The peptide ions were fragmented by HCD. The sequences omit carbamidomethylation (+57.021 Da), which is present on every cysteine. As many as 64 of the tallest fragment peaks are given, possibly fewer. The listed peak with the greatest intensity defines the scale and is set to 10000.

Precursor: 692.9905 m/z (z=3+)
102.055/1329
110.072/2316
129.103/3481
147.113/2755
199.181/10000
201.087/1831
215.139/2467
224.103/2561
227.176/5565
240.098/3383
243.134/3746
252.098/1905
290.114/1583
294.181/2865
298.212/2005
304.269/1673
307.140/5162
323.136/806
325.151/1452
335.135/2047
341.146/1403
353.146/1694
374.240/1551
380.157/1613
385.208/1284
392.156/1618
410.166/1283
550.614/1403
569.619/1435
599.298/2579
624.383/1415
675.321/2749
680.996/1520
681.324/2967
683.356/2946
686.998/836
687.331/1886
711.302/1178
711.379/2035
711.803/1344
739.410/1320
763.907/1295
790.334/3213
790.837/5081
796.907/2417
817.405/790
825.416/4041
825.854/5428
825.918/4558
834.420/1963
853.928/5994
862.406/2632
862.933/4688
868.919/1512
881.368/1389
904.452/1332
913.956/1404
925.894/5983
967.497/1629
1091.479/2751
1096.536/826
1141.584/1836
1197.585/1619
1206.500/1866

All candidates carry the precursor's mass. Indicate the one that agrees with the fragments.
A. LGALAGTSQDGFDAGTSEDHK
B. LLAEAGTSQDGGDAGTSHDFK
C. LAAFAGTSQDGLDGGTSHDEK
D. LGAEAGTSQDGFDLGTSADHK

The peptide is LLAEAGTSQDGGDAGTSHDFK (B). A count of matched b and y ions gives 1 for A, 11 for B, 1 for C and 2 for D.

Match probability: 99%
Explained peaks:
a2 199.181
y19^2 925.894
b2 227.176
y17^2 825.854
y16^2 13C 790.837
y1-18 129.103
y16^2 790.334
y2 294.181
y1 147.113
y11 1091.479
y8 862.406
imm. H 110.072
b3 298.212
y12 1206.500
y18-18^2 881.368
y14^2 13C 711.803
imm. E 102.055
internal LAEA 385.208
y14^2 711.302